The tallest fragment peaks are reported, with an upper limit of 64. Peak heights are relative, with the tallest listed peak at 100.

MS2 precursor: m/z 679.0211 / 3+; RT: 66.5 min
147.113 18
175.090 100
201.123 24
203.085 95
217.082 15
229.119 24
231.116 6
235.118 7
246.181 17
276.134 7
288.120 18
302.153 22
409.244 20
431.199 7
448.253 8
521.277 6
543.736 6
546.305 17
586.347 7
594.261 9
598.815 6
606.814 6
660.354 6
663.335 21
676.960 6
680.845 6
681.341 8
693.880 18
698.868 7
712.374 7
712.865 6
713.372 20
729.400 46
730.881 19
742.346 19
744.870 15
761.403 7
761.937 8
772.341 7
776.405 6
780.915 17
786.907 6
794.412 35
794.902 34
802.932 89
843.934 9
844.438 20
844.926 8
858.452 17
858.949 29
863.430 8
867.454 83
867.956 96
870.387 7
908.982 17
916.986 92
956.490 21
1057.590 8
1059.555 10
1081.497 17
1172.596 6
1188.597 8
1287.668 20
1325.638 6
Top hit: AMVEFATLDRQLNHYVK, 99%
Elemental formula: C91H143N25O26S
Monoisotopic mass: 2034.0357 Da
Mass error: +2.8 ppm
Protein: E3 SUMO-protein ligase NSE2 (NSMCE2, Q96MF7)
Taxon: Homo sapiens
Order not fixed by the main ion series: A1-M2, T7-L8, R10-L12
Peak identities: 147.113 [y1], 175.090 [a2], 201.123 [internal VE-CO], 203.085 [b2], 229.119 [internal VE], 231.116 [internal MV], 246.181 [y2], 302.153 [b3], 409.244 [y3], 431.199 [b4], 546.305 [y4], 660.354 [y5], 693.880 [y11++], 729.400 [y12++], 794.412 [y13-NH3++], 802.932 [y13++], 858.452 [y14-H2O++], 858.949 [y14-NH3++], 863.430 [b8], 867.454 [y14++], 867.956 [y14++ isotope], 916.986 [y15++], 1057.590 [y8]

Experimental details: The sample originates from Homo sapiens. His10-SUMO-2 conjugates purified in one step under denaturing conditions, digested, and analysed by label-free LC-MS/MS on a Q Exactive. Sample details: strain: U2OS; treatment: hydroxyurea; time: 2 h; extract: His10-SUMO-2 conjugate purification (denaturing). Proteins were cut into peptides with trypsin. Spectra were acquired by HCD fragmentation.